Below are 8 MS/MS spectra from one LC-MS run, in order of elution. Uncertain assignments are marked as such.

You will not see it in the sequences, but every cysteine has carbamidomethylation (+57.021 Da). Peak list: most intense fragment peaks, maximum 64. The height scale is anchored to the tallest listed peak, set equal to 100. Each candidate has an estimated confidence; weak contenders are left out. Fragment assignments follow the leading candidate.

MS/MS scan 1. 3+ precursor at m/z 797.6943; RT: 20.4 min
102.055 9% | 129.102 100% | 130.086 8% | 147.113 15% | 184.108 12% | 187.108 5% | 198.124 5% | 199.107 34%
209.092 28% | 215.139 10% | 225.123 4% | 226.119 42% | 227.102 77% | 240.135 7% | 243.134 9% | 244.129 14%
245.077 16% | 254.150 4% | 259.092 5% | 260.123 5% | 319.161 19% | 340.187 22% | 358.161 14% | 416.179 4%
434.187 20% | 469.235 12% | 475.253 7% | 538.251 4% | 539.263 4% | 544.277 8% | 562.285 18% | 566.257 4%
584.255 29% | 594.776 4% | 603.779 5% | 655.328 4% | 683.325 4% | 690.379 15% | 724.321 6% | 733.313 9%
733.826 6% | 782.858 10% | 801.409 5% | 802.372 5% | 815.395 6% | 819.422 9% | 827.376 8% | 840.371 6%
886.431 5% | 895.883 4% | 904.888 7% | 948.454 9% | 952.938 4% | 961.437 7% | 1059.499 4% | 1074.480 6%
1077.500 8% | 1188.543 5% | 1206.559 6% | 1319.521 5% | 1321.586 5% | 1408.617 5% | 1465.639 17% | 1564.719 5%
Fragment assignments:
102.06: imm(E)
129.10: y1-H2O+
130.09: y1-NH3+
147.11: y1+
215.14: int(EI-CO)
225.12: int(EI-H2O)
226.12: b2-H2O+
227.10: b2-NH3+
243.13: int(EI)
244.13: b2+
245.08: int(ED)
259.09: int(EE)
319.16: y3+
340.19: int(PEI)
358.16: int(IED)
416.18: y4-H2O+
434.19: y4+
539.26: y9++
544.28: y5-H2O+
562.29: y5+
584.26: b11-H2O++
594.78: y10-H2O++
603.78: y10++
683.33: int(PEIEDV)
690.38: y6+
724.32: y13-H2O++
733.31: y13++
782.86: y14++
801.41: y7-H2O+
819.42: y7+
827.38: b7+
840.37: y15++
895.88: y16-H2O++
904.89: y16++
948.45: y8+
961.44: y17++
1059.50: y9-H2O+
1074.48: y19++
1077.50: y9+
1188.54: y10-H2O+
1206.56: y10+
1321.59: y11+
1408.62: y12+
1465.64: y13+
1564.72: y14+
Plausible peptides:
1) DKPEIEDVGSDEEEEKKDGDK, 99%

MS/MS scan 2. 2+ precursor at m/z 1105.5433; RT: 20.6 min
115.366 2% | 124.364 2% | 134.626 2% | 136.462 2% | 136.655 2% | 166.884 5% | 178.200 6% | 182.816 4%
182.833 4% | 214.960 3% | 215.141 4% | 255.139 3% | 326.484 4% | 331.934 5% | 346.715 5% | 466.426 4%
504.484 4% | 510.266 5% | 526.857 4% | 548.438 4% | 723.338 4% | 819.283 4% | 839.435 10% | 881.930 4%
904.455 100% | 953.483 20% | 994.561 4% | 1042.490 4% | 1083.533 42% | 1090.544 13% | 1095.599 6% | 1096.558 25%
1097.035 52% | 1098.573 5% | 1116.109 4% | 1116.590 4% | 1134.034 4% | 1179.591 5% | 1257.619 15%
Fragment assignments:
510.27: y5-NH3+
839.44: y8+
881.93: b17-H2O++
904.46: y17++
953.48: y9+
1096.56: parent-H2O++
1097.04: parent-NH3++
1179.59: y11+
1257.62: b12+
Plausible peptides:
1) TSVDTGQVSRPENPSQPASPR, 60%

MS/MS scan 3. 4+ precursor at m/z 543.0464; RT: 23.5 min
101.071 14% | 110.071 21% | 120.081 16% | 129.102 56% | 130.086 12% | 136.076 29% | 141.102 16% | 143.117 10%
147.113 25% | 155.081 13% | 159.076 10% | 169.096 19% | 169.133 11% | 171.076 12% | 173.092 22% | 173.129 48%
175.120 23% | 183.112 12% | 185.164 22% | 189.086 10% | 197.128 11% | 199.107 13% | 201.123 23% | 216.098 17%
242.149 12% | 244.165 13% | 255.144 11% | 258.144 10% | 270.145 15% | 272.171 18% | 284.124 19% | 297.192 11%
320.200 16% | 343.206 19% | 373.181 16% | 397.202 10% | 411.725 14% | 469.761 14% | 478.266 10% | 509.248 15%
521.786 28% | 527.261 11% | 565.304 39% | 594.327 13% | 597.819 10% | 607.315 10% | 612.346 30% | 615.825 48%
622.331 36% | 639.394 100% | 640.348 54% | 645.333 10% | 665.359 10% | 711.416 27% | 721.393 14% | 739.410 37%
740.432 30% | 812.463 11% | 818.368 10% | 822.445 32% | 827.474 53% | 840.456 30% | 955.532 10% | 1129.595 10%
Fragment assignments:
101.07: imm(Q)
141.10: int(PA-CO)
155.08: int(PG)
169.10: int(PA)
173.13: int(VT-CO)
175.12: y1+
183.11: int(VT-H2O)
189.09: a2+
199.11: int(TP)
201.12: int(VT)
216.10: int(SQ)
255.14: y2-NH3+
270.15: int(TPA)
272.17: y2+
297.19: int(PAK)
320.20: y6++
343.21: y3+
373.18: b3+
411.73: b8-H2O++
469.76: y9-NH3++
478.27: y9++
509.25: b5-H2O+
521.79: y10++
527.26: b5+
565.30: y11++
607.32: y12-NH3++
612.35: a6+
615.83: y12++
622.33: b6-H2O+
639.39: y6+
640.35: b6+
665.36: y13++
711.42: a7+
721.39: b7-H2O+
739.41: b7+
812.46: a8+
822.45: b8-H2O+
827.47: y8+
840.46: b8+
955.53: y9+
1129.60: y11+
Plausible peptides:
1) ESRPGLVTVTSSQSTPAKAPR, 99%

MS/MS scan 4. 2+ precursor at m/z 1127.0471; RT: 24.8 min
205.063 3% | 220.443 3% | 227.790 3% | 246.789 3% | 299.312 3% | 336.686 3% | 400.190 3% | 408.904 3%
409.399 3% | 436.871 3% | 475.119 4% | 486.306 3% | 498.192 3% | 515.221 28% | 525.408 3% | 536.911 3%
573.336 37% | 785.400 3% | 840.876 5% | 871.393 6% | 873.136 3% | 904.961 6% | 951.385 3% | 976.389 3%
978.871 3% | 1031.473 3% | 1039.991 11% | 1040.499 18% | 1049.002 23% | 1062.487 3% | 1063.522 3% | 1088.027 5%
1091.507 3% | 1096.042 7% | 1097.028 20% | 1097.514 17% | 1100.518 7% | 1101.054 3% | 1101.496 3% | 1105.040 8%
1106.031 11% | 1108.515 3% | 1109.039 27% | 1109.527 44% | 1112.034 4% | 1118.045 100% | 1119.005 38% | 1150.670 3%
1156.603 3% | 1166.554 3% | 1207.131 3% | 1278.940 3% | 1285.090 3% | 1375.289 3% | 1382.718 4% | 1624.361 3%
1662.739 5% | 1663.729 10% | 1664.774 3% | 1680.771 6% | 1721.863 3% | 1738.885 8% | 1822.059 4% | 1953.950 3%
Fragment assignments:
400.19: b3+
486.31: y4+
498.19: b4-NH3+
515.22: b4+
573.34: y5+
785.40: y7+
840.88: b16++
871.39: b8+
1031.47: b20-NH3++
1039.99: b20++
1040.50: y20-NH3++
1049.00: y20++
1118.05: parent-H2O++
1156.60: y11+
1382.72: y13+
1662.74: b16-H2O+
1663.73: b16-NH3+
1680.77: b16+
1721.86: y17-NH3+
1738.89: y17+
Plausible peptides:
1) RNEDGLGEPEGRASPDSPLTR, 90%

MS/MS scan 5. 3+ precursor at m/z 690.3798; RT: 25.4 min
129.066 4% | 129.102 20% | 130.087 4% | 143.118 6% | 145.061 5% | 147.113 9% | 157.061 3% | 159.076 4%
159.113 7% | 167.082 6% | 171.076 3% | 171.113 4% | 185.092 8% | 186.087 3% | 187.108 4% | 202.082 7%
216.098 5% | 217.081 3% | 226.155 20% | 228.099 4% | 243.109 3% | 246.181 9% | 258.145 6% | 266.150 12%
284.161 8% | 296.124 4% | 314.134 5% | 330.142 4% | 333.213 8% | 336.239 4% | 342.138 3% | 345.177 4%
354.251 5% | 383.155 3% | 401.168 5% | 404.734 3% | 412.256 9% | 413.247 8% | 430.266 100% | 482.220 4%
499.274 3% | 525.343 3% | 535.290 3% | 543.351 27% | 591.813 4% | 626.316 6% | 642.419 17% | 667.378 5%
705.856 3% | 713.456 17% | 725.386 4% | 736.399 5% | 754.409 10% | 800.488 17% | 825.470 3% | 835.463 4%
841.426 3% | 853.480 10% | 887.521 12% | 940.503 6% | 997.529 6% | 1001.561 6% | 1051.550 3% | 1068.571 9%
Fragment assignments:
129.07: int(GA)
129.10: y1-H2O+
130.09: y1-NH3+
143.12: int(AV-CO)
145.06: int(SG)
147.11: y1+
159.08: int(SA)
159.11: int(SV-CO)
167.08: int(PS-H2O)
171.11: int(AV)
185.09: int(PS)
186.09: int(AN)
187.11: int(SV)
202.08: int(NS)
216.10: int(SGA)
217.08: int(SE)
226.16: b2+
243.11: int(GAN)
246.18: y2+
258.15: int(SAV)
266.15: int(PSV-H2O)
284.16: int(PSV)
296.12: int(PSE-H2O)
314.13: int(PSE)
330.14: int(SGAN)
333.21: y3+
336.24: b3-H2O+
345.18: int(SSAV)
354.25: b3+
401.17: int(PSES)
412.26: y4-H2O+
430.27: y4+
499.27: b10++
525.34: y5-H2O+
543.35: y5+
591.81: b12++
626.32: b13-H2O++
642.42: y6+
667.38: b6+
713.46: y7+
736.40: b7-H2O+
754.41: b7+
800.49: y8+
835.46: b8-H2O+
853.48: b8+
887.52: y9+
940.50: b9+
997.53: b10+
1001.56: y10+
1051.55: b11-NH3+
1068.57: b11+
Plausible peptides:
1) KPKPSESVSGANSSAVLPSVK, 99%

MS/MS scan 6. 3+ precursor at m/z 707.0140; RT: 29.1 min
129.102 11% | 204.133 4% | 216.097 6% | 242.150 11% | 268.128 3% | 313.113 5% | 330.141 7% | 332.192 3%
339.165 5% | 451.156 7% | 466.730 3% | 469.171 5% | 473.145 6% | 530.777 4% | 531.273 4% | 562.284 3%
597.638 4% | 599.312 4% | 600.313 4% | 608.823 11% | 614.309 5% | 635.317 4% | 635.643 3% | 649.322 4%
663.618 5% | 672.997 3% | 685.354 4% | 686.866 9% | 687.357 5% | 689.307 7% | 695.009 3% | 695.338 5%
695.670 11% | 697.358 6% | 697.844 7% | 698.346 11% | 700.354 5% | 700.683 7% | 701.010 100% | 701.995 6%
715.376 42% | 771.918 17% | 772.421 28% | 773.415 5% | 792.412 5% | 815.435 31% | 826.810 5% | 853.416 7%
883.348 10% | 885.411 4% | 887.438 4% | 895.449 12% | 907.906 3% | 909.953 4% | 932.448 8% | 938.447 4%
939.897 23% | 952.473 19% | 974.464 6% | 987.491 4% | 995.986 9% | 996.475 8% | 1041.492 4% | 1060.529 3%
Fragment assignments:
129.10: y1-H2O+
204.13: y2+
216.10: b2+
313.11: b3-NH3+
330.14: b3+
332.19: y3+
466.73: y8++
473.15: b4-NH3+
530.78: y9++
562.28: y5+
600.31: y11-NH3++
608.82: y11++
635.32: y18+++
686.87: y13++
701.01: parent-H2O+++
715.38: y14++
771.92: y15++
772.42: y7+
815.44: y16++
885.41: b17-H2O++
895.45: y17++
932.45: y8+
952.47: y18++
995.99: y19++
1041.49: b11-H2O+
Plausible peptides:
1) QSNCSLGGVGVKCPLTEQGK, 99%

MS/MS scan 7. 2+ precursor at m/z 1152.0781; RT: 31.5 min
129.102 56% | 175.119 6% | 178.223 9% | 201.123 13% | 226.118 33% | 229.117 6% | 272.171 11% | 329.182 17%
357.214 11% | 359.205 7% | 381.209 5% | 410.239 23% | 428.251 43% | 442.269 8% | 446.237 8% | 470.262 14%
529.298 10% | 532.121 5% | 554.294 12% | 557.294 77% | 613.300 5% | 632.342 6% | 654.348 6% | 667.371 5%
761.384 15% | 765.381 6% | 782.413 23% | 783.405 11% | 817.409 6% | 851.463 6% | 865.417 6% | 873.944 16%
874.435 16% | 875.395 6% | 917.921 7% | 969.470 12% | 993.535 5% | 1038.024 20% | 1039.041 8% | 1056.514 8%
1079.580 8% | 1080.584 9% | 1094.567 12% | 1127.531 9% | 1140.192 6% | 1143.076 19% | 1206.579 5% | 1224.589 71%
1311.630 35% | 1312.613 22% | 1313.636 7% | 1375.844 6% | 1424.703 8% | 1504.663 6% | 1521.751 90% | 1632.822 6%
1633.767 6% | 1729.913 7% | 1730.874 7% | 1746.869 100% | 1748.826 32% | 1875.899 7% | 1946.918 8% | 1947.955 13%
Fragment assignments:
175.12: y1+
201.12: a2+
226.12: int(PQ)
229.12: b2+
272.17: y2+
329.18: int(KAE)
357.21: b3+
359.21: y3+
410.24: b4-H2O+
428.25: b4+
442.27: int(IKAE)
446.24: y4+
529.30: a5+
557.29: b5+
632.34: y6+
654.35: b6+
761.38: y15++
765.38: b7-NH3+
782.41: b7+
865.42: y8-NH3+
873.94: y17++
969.47: y9+
1038.02: y20++
1056.51: y10+
1079.58: b10+
1080.58: b10+ isotope
1094.57: y21++
1127.53: y11+
1143.08: parent-H2O++
1206.58: y12-H2O+
1224.59: y12+
1311.63: y13+
1424.70: y14+
1521.75: y15+
1746.87: y17+
1875.90: y18+
1946.92: y19+
Plausible peptides:
1) DIKAEPQPLSPASSSYSVSSPR, 99%

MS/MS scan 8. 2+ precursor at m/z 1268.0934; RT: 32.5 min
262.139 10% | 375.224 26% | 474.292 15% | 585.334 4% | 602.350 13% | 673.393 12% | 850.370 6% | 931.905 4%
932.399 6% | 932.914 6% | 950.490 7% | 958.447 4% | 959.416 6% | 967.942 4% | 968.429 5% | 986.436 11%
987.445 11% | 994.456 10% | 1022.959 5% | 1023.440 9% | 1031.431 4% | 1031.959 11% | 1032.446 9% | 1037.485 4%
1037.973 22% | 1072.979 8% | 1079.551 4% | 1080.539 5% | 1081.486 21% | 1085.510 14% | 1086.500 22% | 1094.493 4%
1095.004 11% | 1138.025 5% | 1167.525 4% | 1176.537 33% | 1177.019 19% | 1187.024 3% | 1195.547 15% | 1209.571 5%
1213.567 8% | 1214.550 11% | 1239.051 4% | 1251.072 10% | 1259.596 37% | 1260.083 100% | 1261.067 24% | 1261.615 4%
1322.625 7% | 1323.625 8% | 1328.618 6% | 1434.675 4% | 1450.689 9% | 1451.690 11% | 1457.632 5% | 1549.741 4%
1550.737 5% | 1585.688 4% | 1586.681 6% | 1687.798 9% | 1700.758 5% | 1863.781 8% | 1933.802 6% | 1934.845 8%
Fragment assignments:
262.14: y2+
375.22: y3+
474.29: y4+
585.33: y5-NH3+
602.35: y5+
673.39: y6+
850.37: b15++
931.91: b16++
932.40: b16++ isotope
950.49: y8+
968.43: b9-H2O+
986.44: b9+
987.45: b9+ isotope
1031.43: b18++
1037.49: y18++
1079.55: y9+
1085.51: b10+
1094.49: y19++
1167.53: y20-NH3++
1195.55: b11-H2O+
1213.57: b11+
1259.60: parent-NH3++
1322.63: y11+
1323.63: y11+ isotope
1450.69: y12+
1451.69: y12+ isotope
1549.74: y13+
1550.74: y13+ isotope
1585.69: b14+
1586.68: b14+ isotope
1933.80: b17+
Plausible peptides:
1) AIYNSGQDHVQNEENYAQVLDK, 99%

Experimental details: Sample conditions: run type: standard. Tandem mass spectra were obtained by HCD. Sample: chemically synthesised peptides.